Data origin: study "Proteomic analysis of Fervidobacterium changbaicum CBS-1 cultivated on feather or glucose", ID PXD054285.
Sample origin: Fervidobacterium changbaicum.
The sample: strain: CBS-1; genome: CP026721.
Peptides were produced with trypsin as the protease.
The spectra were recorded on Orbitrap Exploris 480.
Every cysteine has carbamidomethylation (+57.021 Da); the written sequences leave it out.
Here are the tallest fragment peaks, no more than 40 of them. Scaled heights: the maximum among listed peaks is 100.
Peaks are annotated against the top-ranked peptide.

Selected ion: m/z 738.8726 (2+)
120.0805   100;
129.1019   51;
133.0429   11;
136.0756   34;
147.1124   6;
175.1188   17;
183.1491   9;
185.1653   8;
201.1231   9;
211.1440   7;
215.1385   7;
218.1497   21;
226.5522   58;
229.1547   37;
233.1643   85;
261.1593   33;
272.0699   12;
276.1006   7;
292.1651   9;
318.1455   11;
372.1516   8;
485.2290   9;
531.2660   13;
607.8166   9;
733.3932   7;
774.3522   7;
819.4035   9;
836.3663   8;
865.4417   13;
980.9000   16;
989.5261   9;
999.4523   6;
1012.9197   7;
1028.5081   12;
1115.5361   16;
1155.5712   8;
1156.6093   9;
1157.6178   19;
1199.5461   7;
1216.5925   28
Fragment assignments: y(2) at 218.1497, y(7) at 865.4417, y(8) at 1028.5081, y(9) at 1115.5361, y(10) at 1216.5925, b(2) at 261.1593, y(2)-NH3 at 201.1231, y(6)-NH3 at 733.3932, a(2) at 233.1643, int LT at 215.1385, int YK at 292.1651, int DQQ at 372.1516, imm. F at 120.0805, imm. Y at 136.0756
Best candidate: FLTSYDQQLYKA 90%
Elemental formula: C69H101N15O21
Monoisotopic mass: 1475.7296 Da
Precursor mass error: +0.7 ppm
Intensity explained: 51%
Bond coverage: 5 of 11
Protein match: ABC transporter substrate-binding protein (CBS1_00235, A0ABX5QVM0)
Residues: 323-334
Protein's organism: Fervidobacterium changbaicum